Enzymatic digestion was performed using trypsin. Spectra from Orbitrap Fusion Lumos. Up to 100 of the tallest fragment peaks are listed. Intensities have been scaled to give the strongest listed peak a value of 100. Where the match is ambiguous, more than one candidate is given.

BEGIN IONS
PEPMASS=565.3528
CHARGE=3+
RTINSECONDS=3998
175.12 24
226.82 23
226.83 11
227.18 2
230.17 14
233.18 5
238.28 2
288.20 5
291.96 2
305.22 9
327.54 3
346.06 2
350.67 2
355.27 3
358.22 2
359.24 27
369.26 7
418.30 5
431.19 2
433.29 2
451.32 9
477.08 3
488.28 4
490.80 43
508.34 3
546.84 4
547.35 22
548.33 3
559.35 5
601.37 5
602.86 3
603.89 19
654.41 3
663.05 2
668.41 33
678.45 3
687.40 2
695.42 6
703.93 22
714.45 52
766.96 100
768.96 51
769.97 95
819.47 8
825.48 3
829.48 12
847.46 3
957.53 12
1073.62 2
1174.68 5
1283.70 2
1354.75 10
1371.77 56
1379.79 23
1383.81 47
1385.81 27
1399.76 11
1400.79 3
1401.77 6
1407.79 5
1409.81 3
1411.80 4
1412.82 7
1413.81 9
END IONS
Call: [TMTpro]-K[TMTpro]QDILEAIR (99%)
Monoisotopic mass: 1693.0384 Da | Precursor mass error: -1.0 ppm | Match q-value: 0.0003 | Neutral mass: 1693.037 Da
Peak assignments:
175.12	y1
288.20	y2
305.22	tag ion
359.24	y3
369.26	b1(2+)
433.29	b2(2+)
488.28	y4
490.80	b3(2+)
547.35	b4(2+)
559.35	p-18(3+)
601.37	y5
603.89	b5(2+)
668.41	b6(2+)
695.42	b7-17(2+)
703.93	b7(2+)
714.45	y6
829.48	y7
957.53	y8